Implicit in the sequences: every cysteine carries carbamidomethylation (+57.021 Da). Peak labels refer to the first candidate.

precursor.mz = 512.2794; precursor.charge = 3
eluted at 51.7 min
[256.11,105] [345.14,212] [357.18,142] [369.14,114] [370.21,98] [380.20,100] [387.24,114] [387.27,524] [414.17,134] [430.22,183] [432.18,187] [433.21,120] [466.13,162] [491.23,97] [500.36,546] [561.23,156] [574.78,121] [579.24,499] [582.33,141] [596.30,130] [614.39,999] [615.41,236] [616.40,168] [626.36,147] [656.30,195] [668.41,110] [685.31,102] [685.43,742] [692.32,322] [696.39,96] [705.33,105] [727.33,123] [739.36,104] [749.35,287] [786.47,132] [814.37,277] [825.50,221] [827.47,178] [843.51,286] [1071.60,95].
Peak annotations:
* 345.14 = int. TAGD
* 387.27 = y3
* 500.36 = y4
* 561.23 = b6-H2O
* 579.24 = b6
* 614.39 = y5
* 668.41 = y6-NH3
* 685.43 = y6
* 692.32 = b7
* 749.35 = b8
* 786.47 = y7
* 825.50 = y8-H2O
* 843.51 = y8
* 1071.60 = y10
Best hit: FSTAGDIGTANIVLR
Estimated probability: 99%
PTMs: none
Chemical formula: C67H111N19O22
Theoretical neutral mass: 1533.8151 Da
Intensity explained: 58%
Bonds covered: 8 of 14
Observed mass: 1533.816 Da

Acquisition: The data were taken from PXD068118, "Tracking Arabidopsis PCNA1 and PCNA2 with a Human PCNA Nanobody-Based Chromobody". This one is from Arabidopsis thaliana. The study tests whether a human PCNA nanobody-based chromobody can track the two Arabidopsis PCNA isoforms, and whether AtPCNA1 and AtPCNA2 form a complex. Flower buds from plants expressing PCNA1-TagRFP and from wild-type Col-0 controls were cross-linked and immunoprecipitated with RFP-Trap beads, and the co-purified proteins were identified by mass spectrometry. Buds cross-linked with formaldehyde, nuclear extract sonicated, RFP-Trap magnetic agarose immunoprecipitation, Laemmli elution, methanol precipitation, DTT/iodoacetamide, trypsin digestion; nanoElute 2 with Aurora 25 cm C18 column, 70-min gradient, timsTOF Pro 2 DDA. Sample details: material: flower buds; genotype: pPCNA1-PCNA1-TagRFP expressing; treatment: pull-down with RFP-Trap; extract: formaldehyde cross-linked RFP-Trap immunoprecipitate. The digest was prepared with trypsin. The instrument in this experiment was timsTOF Pro 2.